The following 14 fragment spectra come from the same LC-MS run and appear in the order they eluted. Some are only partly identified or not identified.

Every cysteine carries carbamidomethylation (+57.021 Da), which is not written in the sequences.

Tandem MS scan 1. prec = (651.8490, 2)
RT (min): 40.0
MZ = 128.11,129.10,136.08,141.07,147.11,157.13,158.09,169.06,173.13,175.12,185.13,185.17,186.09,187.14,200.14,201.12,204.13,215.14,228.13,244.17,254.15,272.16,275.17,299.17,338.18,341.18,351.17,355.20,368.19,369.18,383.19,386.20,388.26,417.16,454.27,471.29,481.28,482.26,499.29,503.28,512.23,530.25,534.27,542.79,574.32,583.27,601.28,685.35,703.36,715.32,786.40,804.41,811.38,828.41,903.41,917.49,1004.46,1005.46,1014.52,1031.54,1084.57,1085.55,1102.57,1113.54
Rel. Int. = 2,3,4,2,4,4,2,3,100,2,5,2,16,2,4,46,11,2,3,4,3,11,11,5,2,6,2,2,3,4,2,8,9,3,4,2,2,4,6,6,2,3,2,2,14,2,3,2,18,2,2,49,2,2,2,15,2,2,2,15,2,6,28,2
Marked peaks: 129.10 (y1-18); 147.11 (y1); 157.13 (IA-28 internal); 158.09 (AN-28 internal); 173.13 (a2); 185.13 (IA internal); 186.09 (AN internal); 187.14 (LT-28 internal); 200.14 (NL-28 internal); 201.12 (b2); 204.13 (y2); 215.14 (LT internal); 228.13 (NL internal); 244.17 (a3); 254.15 (b3-18); 272.16 (b3); 275.17 (y3); 299.17 (IAN internal); 368.19 (b4-18); 369.18 (b4-17); 386.20 (b4); 388.26 (y4); 417.16 (TEAD internal); 471.29 (a5); 481.28 (b5-18); 482.26 (b5-17); 499.29 (b5); 503.28 (y5); 542.79 (y11-18^2); 574.32 (y6); 685.35 (y7-18); 703.36 (y7); 786.40 (y8-18); 804.41 (y8); 917.49 (y9); 1014.52 (y10-17); 1031.54 (y10); 1084.57 (y11-18); 1085.55 (y11-17); 1102.57 (y11)
Call: SIANLTEADLAGK [0.99]
Modified residues: none | Mass error: +0.6 ppm | Bond coverage: 11 of 12 | Source protein: Phosphoglycerate kinase (pgk, P74421) | Organism: Synechocystis sp.

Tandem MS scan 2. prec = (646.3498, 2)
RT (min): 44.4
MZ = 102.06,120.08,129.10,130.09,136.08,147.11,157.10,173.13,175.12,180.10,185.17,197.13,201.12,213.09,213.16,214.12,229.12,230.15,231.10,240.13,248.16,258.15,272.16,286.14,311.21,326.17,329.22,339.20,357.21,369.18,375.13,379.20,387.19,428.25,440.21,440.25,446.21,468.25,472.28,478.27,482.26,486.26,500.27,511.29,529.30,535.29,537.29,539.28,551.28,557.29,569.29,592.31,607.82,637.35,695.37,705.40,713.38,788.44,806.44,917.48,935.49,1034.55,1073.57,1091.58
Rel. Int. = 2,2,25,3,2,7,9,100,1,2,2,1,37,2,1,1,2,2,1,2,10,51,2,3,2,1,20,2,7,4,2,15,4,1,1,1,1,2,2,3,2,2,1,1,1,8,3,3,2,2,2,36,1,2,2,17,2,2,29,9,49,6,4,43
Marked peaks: 102.06 (imm. E); 129.10 (y1-18); 130.09 (y1-17); 147.11 (y1); 157.10 (GV internal); 173.13 (a2); 201.12 (b2); 213.09 (ET-18 internal); 214.12 (GGV internal); 229.12 (VE internal); 230.15 (a3); 231.10 (ET internal); 240.13 (b3-18); 248.16 (y2); 258.15 (b3); 272.16 (TLG internal); 286.14 (GVE internal); 329.22 (a4); 339.20 (b4-18); 357.21 (b4); 379.20 (y3); 387.19 (GVET internal); 468.25 (y9^2); 478.27 (y4); 486.26 (b5); 535.29 (y5); 537.29 (y11-18^2); 569.29 (b6-18); 592.31 (y6); 637.35 (precursor-18^2); 705.40 (y7); 788.44 (y8-18); 806.44 (y8); 917.48 (y9-18); 935.49 (y9); 1034.55 (y10); 1073.57 (y11-18); 1091.58 (y11)
Call: SLGVETLGGVMTK [0.99]
Modified residues: none | Mass error: -0.2 ppm | Bond coverage: 11 of 12 | Source protein: Chaperone protein DnaK2 (dnaK2, P22358) | Organism: Synechocystis sp.

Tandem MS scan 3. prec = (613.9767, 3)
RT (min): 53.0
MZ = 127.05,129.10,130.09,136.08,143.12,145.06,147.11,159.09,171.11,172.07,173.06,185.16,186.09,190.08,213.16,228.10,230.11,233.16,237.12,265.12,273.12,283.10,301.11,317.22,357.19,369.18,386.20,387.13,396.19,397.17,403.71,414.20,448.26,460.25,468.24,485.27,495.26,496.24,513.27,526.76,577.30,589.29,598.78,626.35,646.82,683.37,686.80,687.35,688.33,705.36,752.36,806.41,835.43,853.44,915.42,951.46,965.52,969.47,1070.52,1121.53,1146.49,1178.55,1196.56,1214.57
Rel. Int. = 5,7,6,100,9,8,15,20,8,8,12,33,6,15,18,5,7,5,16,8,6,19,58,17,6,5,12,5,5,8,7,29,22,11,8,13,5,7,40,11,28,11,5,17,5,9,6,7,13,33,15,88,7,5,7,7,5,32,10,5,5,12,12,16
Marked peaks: 129.10 (y1-18); 130.09 (y1-17); 136.08 (imm. Y); 143.12 (IG-28 internal); 145.06 (a2); 147.11 (y1); 171.11 (IG internal); 173.06 (b2); 185.16 (IV-28 internal); 186.09 (GQ internal); 213.16 (IV internal); 230.11 (TQ internal); 237.12 (TY-28 internal); 265.12 (TY internal); 273.12 (a3); 283.10 (b3-18); 301.11 (b3); 317.22 (y3); 386.20 (a4); 396.19 (b4-18); 397.17 (b4-17); 403.71 (y7^2); 414.20 (b4); 448.26 (y4); 485.27 (a5); 495.26 (b5-18); 496.24 (b5-17); 513.27 (b5); 526.76 (y9-18^2); 577.30 (y5); 598.78 (y11-18^2); 626.35 (b6); 683.37 (b7); 687.35 (y6-18); 688.33 (y6-17); 705.36 (y6); 806.41 (y7); 853.44 (b9-18); 951.46 (y8-18); 969.47 (y8); 1070.52 (y9); 1196.56 (y11-18); 1214.57 (y11)
Call: N(+0.98)GQIVIGSTYTQEMGLK [0.95]
Modified residues: deamidation on N1 | Mass error: -0.1 ppm | Bond coverage: 14 of 16 | Source protein: Sll0359 protein (sll0359, P74426) | Organism: Synechocystis sp.

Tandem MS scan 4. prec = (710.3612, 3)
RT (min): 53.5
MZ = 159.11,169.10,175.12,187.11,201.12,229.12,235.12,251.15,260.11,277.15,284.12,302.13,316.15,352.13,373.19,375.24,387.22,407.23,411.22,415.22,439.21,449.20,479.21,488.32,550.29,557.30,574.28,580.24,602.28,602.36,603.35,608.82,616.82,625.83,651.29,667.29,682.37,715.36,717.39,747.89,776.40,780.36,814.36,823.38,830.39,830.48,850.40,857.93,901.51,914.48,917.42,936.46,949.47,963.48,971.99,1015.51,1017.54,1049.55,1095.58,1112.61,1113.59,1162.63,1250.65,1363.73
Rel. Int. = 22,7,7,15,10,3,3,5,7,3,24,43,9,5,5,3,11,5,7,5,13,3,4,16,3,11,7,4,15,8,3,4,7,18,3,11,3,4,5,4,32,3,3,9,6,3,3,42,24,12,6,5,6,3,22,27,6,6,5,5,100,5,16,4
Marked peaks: 159.11 (a2); 169.10 (b2-18); 175.12 (y1); 187.11 (b2); 201.12 (TV internal); 229.12 (DL internal); 235.12 (HP internal); 251.15 (IH internal); 277.15 (LY internal); 284.12 (b3-18); 302.13 (b3); 316.15 (SDL internal); 352.13 (YGM internal); 375.24 (y3); 387.22 (a4); 407.23 (y7-17^2); 415.22 (b4); 439.21 (GMIH internal); 449.20 (DLYG internal); 479.21 (SDLY internal); 488.32 (y4); 557.30 (y10^2); 602.36 (y5); 616.82 (y11-18^2); 625.83 (y11^2); 682.37 (y12^2); 717.39 (y6); 747.89 (y13^2); 776.40 (y14^2); 830.48 (y7); 857.93 (y15^2); 901.51 (y8); 914.48 (y16^2); 963.48 (y17-17^2); 971.99 (y17^2); 1015.51 (y18^2); 1095.58 (y10-18); 1113.59 (y10); 1250.65 (y11); 1363.73 (y12)
Call: VSDLYGMIHPN(+0.98)ALN(+0.98)NLTVR [0.50]; or VSDLYGMIHPN(+0.98)ALNN(+0.98)LTVR [0.45]
Localization is not certain.
Source protein: Rehydrin (slr1198, P73348) | Organism: Synechocystis sp.

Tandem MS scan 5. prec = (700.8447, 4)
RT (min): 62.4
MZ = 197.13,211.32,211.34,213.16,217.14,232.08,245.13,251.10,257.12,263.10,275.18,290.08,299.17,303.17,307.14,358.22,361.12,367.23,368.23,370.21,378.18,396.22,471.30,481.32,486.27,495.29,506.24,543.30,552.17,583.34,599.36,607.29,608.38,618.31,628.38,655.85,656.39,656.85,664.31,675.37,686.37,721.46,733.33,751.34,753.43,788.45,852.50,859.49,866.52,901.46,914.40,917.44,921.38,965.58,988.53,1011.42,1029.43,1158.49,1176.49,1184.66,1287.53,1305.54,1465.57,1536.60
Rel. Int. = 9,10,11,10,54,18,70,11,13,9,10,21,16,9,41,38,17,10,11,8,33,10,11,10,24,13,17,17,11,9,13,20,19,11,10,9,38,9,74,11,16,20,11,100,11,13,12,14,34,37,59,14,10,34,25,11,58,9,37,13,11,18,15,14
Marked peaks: 213.16 (IV internal); 217.14 (a2); 232.08 (AC internal); 245.13 (b2); 251.10 (YS internal); 257.12 (GQA internal); 263.10 (FD internal); 290.08 (CE internal); 299.17 (IGQ internal); 307.14 (y2); 358.22 (b3); 361.12 (ACE internal); 367.23 (GPIV internal); 370.21 (IGQA internal); 378.18 (y3); 471.30 (b4); 506.24 (y4); 552.17 (CEFD internal); 599.36 (b6); 607.29 (y5); 608.38 (PIVIGQ internal); 628.38 (a7); 656.39 (b7); 664.31 (y6); 733.33 (y7-18); 751.34 (y7); 753.43 (b8); 866.52 (b9); 914.40 (y8); 965.58 (b10); 1011.42 (y9-18); 1029.43 (y9); 1158.49 (y10-18); 1176.49 (y10); 1287.53 (y11-18); 1305.54 (y11); 1465.57 (y12); 1536.60 (y13)
Call: IMILGAGPIVIGQACEFDYSGTQACK selected as M+1 [0.99]
Modified residues: only the fixed ones | Bond coverage: 20 of 25 | Source protein: Carbamoyl phosphate synthase large chain (carB, Q55756) | Organism: Synechocystis sp.

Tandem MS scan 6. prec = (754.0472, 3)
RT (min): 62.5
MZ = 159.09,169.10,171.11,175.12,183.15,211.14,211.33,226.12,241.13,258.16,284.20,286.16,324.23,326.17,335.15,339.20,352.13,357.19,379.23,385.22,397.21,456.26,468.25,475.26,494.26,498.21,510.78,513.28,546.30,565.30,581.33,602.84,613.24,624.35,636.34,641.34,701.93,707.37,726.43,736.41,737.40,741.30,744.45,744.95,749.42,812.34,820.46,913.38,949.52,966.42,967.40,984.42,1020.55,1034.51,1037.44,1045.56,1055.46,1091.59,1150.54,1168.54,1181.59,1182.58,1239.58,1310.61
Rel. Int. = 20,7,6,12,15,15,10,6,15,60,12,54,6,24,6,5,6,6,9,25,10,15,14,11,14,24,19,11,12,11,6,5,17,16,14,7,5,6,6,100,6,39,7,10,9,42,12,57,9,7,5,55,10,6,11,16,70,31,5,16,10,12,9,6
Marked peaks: 159.09 (imm. W); 169.10 (AP internal); 171.11 (VA internal); 175.12 (y1); 183.15 (PI-28 internal); 211.14 (PI internal); 258.16 (a2); 286.16 (b2); 326.17 (PID internal); 335.15 (y2); 339.20 (VAPA internal); 379.23 (PAPI internal); 385.22 (b3); 397.21 (APID internal); 456.26 (b4); 468.25 (PIDAA internal); 494.26 (PAPID internal); 498.21 (y3); 565.30 (PAPIDA internal); 581.33 (PIDAAI internal); 613.24 (y4); 624.35 (b6); 741.30 (y5); 812.34 (y6); 913.38 (y7); 949.52 (b9); 966.42 (y8-18); 984.42 (y8); 1020.55 (b10); 1037.44 (y9-18); 1055.46 (y9); 1091.59 (b11); 1150.54 (y10-18); 1168.54 (y10); 1239.58 (y11); 1310.61 (y12)
Call: WVVAPAPIDAAIAATAQDYCR selected as M+1 [0.99]
Modified residues: only the fixed ones | Bond coverage: 16 of 20 | Source protein: N5-carboxyaminoimidazole ribonucleotide synthase (purK, P74724) | Organism: Synechocystis sp.

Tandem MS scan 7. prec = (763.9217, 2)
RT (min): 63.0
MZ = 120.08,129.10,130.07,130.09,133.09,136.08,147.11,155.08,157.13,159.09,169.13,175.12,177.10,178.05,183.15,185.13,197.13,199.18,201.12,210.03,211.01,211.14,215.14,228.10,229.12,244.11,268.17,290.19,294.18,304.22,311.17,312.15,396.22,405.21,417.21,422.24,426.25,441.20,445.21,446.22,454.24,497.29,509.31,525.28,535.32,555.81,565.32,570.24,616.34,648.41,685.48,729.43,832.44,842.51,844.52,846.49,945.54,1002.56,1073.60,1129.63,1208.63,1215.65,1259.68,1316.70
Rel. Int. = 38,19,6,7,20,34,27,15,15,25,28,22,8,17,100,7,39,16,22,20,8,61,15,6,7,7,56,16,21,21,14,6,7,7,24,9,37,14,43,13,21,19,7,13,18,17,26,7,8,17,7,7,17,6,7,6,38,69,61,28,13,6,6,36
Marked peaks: 120.08 (imm. F); 129.10 (y1-18); 130.09 (y1-17); 147.11 (y1); 155.08 (GP internal); 159.09 (imm. W); 183.15 (a2); 211.14 (b2); 244.11 (GW internal); 268.17 (b3); 294.18 (y2); 405.21 (y3-17); 422.24 (y3); 426.25 (a4); 454.24 (b4); 497.29 (a5); 525.28 (b5); 535.32 (y4); 648.41 (y5); 945.54 (y8); 1002.56 (y9); 1073.60 (y10); 1215.65 (b12-18); 1259.68 (y11); 1316.70 (y12)
Call: PLGWAGPAELLQFK [0.99]
Modified residues: none | Mass error: -0.3 ppm | Bond coverage: 10 of 13 | Source protein: Uncharacterized protein ssr3402 (ssr3402, P73836) | Organism: Synechocystis sp.

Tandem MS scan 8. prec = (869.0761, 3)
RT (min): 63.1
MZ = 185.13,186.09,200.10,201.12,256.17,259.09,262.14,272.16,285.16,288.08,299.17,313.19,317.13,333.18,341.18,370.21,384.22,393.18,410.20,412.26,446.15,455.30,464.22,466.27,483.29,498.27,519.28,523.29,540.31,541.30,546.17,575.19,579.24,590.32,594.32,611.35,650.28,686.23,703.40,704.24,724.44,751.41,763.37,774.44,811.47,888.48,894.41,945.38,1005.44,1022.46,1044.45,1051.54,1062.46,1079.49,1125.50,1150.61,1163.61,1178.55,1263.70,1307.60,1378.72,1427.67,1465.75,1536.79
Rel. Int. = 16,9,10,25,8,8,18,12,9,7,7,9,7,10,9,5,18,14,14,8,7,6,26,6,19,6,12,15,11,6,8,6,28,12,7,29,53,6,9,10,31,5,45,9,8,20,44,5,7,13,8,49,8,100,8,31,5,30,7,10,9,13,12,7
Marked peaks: 185.13 (b2); 186.09 (GQ internal); 200.10 (AQ internal); 201.12 (IS internal); 256.17 (b3); 259.09 (EE internal); 262.14 (y2); 272.16 (AIS internal); 285.16 (QVG internal); 288.08 (GN(+0.98)D internal); 299.17 (AQV internal); 313.19 (IAQ internal); 317.13 (y6-17^2); 384.22 (b4); 393.18 (y3); 412.26 (IAQV internal); 455.30 (a5); 464.22 (y4); 466.27 (b5-17); 483.29 (b5); 523.29 (b6-17); 540.31 (b6); 579.24 (y5); 594.32 (b7-17); 611.35 (b7); 650.28 (y6); 724.44 (b8); 763.37 (y7); 811.47 (b9); 894.41 (y8); 1005.44 (y9-17); 1022.46 (y9); 1062.46 (y10-17); 1079.49 (y10); 1178.55 (y11); 1307.60 (y12); 1427.67 (b15)
Call: AIAQVGAISAGN(+0.98)DEEVGQMIAN(+0.98)AMDK [0.90]
Modified residues: deamidation on N12 and deamidation on N22 | Mass error: +0.7 ppm | Bond coverage: 19 of 25 | Source protein: Chaperonin GroEL 1 (groEL1, Q05972) | Organism: Synechocystis sp.

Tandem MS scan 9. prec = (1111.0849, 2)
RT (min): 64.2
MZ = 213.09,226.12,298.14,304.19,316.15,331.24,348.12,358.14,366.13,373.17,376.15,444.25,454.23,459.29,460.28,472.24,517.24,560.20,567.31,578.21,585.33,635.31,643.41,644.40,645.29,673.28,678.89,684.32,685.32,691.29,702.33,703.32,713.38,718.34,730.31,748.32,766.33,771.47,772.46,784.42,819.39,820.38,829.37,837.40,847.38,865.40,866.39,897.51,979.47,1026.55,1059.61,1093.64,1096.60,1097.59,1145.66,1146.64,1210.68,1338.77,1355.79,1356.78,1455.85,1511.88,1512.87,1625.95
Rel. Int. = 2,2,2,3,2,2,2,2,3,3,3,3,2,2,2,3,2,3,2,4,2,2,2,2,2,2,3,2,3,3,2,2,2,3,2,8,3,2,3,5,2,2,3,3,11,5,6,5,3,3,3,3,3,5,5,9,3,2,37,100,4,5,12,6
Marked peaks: 213.09 (b2-18); 298.14 (N(+0.98)SL-18 internal); 316.15 (N(+0.98)SL internal); 331.24 (y3); 348.12 (YN(+0.98)S-18 internal); 366.13 (YN(+0.98)S internal); 373.17 (N(+0.98)SLG internal); 376.15 (b3-18); 459.29 (y4); 578.21 (b5-18); 585.33 (PISSTV internal); 643.41 (y6); 678.89 (y13^2); 691.29 (b6-18); 748.32 (b7-18); 766.33 (b7); 772.46 (y7); 837.40 (a8); 847.38 (b8-18); 865.40 (b8); 1059.61 (y10); 1146.64 (y11); 1338.77 (y13-18); 1356.78 (y13); 1455.85 (y14); 1512.87 (y15); 1625.95 (y16)
Call: ETYN(+0.98)SLGVPISSTVQ(+0.98)AIQAIK [0.65]; or ETYN(+0.98)SLGVPISSTVQAIQ(+0.98)AIK [0.30]
Localization is not certain.
Source protein: Allophycocyanin beta chain (apcB, Q01952) | Organism: Synechocystis sp.

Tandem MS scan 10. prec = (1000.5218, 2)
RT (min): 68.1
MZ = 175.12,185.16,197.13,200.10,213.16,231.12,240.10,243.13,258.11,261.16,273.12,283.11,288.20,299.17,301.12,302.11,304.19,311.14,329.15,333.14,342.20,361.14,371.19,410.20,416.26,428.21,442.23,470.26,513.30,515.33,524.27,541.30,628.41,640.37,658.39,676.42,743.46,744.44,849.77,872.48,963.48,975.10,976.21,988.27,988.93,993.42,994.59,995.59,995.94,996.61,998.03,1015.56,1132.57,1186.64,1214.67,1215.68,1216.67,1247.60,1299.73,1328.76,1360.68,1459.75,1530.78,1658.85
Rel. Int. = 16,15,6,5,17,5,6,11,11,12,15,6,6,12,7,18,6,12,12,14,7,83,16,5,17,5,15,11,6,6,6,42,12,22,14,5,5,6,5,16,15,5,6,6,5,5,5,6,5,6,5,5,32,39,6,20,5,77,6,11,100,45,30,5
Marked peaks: 175.12 (y1); 185.16 (a2); 200.10 (QA internal); 213.16 (b2); 240.10 (EQ-18 internal); 243.13 (LE internal); 258.11 (EQ internal); 288.20 (y2); 299.17 (QAV internal); 311.14 (EQA-18 internal); 329.15 (EQA internal); 342.20 (b3); 371.19 (LEQ internal); 416.26 (y3); 428.21 (EQAV internal); 442.23 (LEQA internal); 470.26 (b4); 513.30 (a5); 515.33 (y4); 524.27 (b5-17); 541.30 (b5); 628.41 (y5); 640.37 (b6); 872.48 (y7); 1132.57 (y9); 1247.60 (y10); 1360.68 (y11); 1459.75 (y12); 1530.78 (y13); 1658.85 (y14)
Call: VLEQAVIDMQ(+0.98)EDLVQLR [0.98]
Modified residues: deamidation on Q10 | Mass error: -0.3 ppm | Bond coverage: 13 of 16 | Source protein: Membrane-associated protein Vipp1 (vipp1, Q55707) | Organism: Synechocystis sp.

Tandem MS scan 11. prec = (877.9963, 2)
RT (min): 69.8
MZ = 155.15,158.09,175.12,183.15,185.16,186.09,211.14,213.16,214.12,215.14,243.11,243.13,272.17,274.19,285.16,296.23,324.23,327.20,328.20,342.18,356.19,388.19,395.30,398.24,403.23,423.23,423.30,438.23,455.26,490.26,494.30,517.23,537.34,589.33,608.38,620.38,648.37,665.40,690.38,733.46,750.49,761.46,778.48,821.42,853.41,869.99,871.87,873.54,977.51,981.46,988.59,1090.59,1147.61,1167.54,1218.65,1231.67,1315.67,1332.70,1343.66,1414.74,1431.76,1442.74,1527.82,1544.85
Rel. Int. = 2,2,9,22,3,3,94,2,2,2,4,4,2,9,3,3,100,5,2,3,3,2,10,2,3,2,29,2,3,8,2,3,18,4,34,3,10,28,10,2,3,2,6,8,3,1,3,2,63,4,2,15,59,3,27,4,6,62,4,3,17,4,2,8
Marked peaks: 158.09 (y1-17); 175.12 (y1); 183.15 (a2); 185.16 (LV-28 internal); 186.09 (NA internal); 211.14 (b2); 213.16 (LV internal); 214.12 (VN internal); 243.11 (NAG internal); 274.19 (y2); 285.16 (VNA internal); 296.23 (a3); 324.23 (b3); 327.20 (LVN internal); 342.18 (VNAG internal); 356.19 (NAGI internal); 395.30 (a4); 398.24 (ALVN internal); 403.23 (y3); 423.30 (b4); 490.26 (y4); 537.34 (b5); 589.33 (y5); 608.38 (b6); 648.37 (b7-17); 665.40 (b7); 690.38 (y6); 750.49 (a8); 761.46 (b8-17); 778.48 (b8); 821.42 (y7); 977.51 (y9); 1090.59 (y10); 1147.61 (y11); 1218.65 (y12); 1315.67 (y13-17); 1332.70 (y13); 1414.74 (y14-17); 1431.76 (y14); 1527.82 (y15-17); 1544.85 (y15)
Call: (+26.02)-IALVNAGIVGMTVSEVR [0.90]
Modified residues: an acetaldehyde adduct on the N-terminus | Mass error: +1.1 ppm | Bond coverage: 14 of 16 | Source protein: Nitrogen regulatory protein P-II (glnB, Q55247) | Organism: Synechocystis sp.

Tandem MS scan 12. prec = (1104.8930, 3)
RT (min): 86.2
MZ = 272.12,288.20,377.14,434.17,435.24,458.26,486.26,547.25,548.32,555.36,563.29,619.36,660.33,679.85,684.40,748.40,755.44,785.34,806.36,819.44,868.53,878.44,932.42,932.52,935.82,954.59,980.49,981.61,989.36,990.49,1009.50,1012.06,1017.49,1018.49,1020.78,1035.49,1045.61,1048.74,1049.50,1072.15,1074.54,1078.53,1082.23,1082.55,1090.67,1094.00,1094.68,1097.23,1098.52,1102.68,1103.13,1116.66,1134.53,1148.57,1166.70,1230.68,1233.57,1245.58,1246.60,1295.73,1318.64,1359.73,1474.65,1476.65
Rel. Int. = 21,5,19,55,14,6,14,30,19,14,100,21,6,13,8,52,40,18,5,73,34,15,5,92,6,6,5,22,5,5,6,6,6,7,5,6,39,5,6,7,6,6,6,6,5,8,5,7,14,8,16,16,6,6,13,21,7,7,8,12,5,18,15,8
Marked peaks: 272.12 (b3); 288.20 (y2); 435.24 (y3); 458.26 (a5); 486.26 (b5); 548.32 (y4); 555.36 (y5-64); 619.36 (y5); 684.40 (y6-64); 748.40 (y6); 755.44 (y7-64); 819.44 (y7); 868.53 (y8-64); 932.52 (y8); 980.49 (y18-17^2); 981.61 (y9-64); 1017.49 (b10-18); 1018.49 (b10-18 13C); 1035.49 (b10); 1045.61 (y9); 1074.54 (y20-17^2); 1148.57 (b11); 1166.70 (y11-64); 1230.68 (y11); 1295.73 (y12-64); 1318.64 (b13-18); 1359.73 (y12)
Call: GVDLTN(+0.98)GLTYLTSFN(+0.98)GANLENAILAEAIM(+15.99)LR [0.75]; or GVDLTN(+0.98)GLTYLTSFNGAN(+0.98)LENAILAEAIM(+15.99)LR [0.15]
Localization is not certain.
Source protein: Sll0577 protein (sll0577, P74725) | Organism: Synechocystis sp.

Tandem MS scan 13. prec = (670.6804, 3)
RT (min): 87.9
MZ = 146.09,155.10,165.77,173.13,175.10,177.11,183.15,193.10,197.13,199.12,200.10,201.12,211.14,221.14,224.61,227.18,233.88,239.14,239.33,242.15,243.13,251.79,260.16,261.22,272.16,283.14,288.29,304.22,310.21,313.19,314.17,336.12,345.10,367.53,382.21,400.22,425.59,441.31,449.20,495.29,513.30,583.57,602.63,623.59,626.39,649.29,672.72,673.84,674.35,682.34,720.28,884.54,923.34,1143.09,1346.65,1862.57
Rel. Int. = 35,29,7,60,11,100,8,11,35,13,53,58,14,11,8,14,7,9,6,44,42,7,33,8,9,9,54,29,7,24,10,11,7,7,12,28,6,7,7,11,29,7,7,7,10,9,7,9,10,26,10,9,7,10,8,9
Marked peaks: 173.13 (a2); 201.12 (b2); 242.15 (y2-18); 243.13 (y2-17); 260.16 (y2); 272.16 (b3); 313.19 (y3-18); 314.17 (y3-17); 336.12 (GYD internal); 345.10 (DDN internal); 382.21 (b4-18); 400.22 (b4); 449.20 (LGYD internal); 495.29 (b5-18); 513.30 (b5); 626.39 (b6)
Call: SLAQLLGYDLDDNFLAQL selected as M+1 [0.90]
Modified residues: none | Bond coverage: 6 of 17 | Source protein: Slr1097 protein (slr1097, P72741) | Organism: Synechocystis sp.

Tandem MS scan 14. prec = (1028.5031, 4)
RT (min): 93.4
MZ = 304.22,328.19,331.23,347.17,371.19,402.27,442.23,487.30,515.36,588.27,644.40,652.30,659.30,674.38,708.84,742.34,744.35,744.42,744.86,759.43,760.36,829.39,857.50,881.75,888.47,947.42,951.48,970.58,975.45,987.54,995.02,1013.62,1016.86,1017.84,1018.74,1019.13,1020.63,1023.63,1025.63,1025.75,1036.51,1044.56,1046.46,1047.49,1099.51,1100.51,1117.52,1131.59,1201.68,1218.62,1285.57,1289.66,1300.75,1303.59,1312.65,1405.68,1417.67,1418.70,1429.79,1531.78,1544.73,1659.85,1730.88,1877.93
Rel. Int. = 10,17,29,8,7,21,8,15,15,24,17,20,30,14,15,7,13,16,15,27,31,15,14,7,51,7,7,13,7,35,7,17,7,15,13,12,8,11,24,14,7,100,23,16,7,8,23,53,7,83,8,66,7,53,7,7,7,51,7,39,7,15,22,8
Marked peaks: 328.19 (b3); 331.23 (y3); 347.17 (QFA internal); 371.19 (QLE internal); 402.27 (y4); 442.23 (AQLE internal); 515.36 (y5); 588.27 (b5); 644.40 (y6); 659.30 (b6); 742.34 (b7-18); 759.43 (y7); 760.36 (b7); 888.47 (y8); 975.45 (b9); 987.54 (y9); 1044.56 (y10); 1099.51 (b11-18); 1100.51 (b11-18 13C); 1117.52 (b11); 1131.59 (y11); 1218.62 (y12); 1285.57 (b13-18); 1289.66 (y13); 1303.59 (b13); 1418.70 (y14); 1531.78 (y15); 1544.73 (b16); 1659.85 (y16); 1730.88 (y17)
Call: VLDMEATSQAAGELAGFGIENQFAQLEASSGVEDELAALK selected as M+1 [0.98]
Modified residues: none | Bond coverage: 23 of 39 | Source protein: Membrane-associated protein Vipp1 (vipp1, Q55707) | Organism: Synechocystis sp.

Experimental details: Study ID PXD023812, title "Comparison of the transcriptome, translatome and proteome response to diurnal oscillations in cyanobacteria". Material from Synechocystis sp. PCC 6803 substr. GT-I was analysed. Bead-beating lysis in 8 M urea/TEAB, DTT/CAA reduction-alkylation, Lys-C then trypsin digestion, C18 Sep-Pak cleanup; nanoLC on 50 cm C18 column, 90 min gradient, Q Exactive HF data-dependent Top 8 acquisition. Experimental condition: strain: PCC 6803 substrain GT-I; material: cells; medium: BG-11; setting: turbidostat photobioreactor, artificial day-night light regime, 7% CO2. Cleaved with trypsin. Instrument: Q Exactive HF, HCD.